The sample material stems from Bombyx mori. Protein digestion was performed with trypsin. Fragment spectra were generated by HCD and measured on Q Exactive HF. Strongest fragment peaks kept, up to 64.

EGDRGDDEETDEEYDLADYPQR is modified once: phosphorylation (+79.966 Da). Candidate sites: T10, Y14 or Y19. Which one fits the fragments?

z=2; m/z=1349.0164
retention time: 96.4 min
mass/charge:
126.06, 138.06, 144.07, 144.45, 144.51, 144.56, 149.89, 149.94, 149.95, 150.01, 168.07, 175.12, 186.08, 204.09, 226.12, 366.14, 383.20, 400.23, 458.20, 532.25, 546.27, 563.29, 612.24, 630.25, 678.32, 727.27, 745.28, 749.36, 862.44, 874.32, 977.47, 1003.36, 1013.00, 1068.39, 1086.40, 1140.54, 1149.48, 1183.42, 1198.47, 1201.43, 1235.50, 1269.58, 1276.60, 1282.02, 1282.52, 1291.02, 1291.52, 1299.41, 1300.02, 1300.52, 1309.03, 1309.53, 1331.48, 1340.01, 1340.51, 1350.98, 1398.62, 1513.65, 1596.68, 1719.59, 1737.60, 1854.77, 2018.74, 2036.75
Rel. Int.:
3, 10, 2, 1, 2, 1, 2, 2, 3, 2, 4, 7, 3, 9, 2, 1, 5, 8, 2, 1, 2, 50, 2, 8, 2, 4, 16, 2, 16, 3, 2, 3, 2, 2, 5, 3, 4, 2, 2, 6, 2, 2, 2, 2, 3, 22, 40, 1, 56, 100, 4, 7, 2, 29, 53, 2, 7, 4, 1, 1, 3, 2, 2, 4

The modified site is T10, giving EGDRGDDEET[+79.9663]DEEYDLADYPQR. T10 accounts for y9 at 1140.54, y11 at 1398.62 and y12 at 1513.65, which Y14 cannot do. The assignment to T10 agrees with y4 at 563.29, y7 at 862.44 and y11 at 1398.62, while the assignment to Y19 does not.

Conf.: 99%
Fragment ions:
175.12  y1
226.12  int(PQ)
383.20  y3-NH3
400.23  y3
458.20  b4
546.27  y4-NH3
563.29  y4
612.24  b6-H2O
630.25  b6
678.32  y5
727.27  b7-H2O
745.28  b7
749.36  y6
862.44  y7
874.32  b8
977.47  y8
1003.36  b9
1086.40  b10-H3PO4
1140.54  y9
1149.48  y19-H3PO4^2
1198.47  y19^2
1201.43  b11-H3PO4
1235.50  y21-H3PO4^2
1269.58  y10
1299.41  b11
1300.02  precursor-H3PO4^2
1300.52  precursor-H3PO4^2 isotope
1340.01  precursor-H2O^2
1340.51  precursor-NH3^2
1398.62  y11
1513.65  y12
1596.68  y13-H3PO4
1737.60  b15-H3PO4
1854.77  y15-H3PO4
2036.75  b18-H3PO4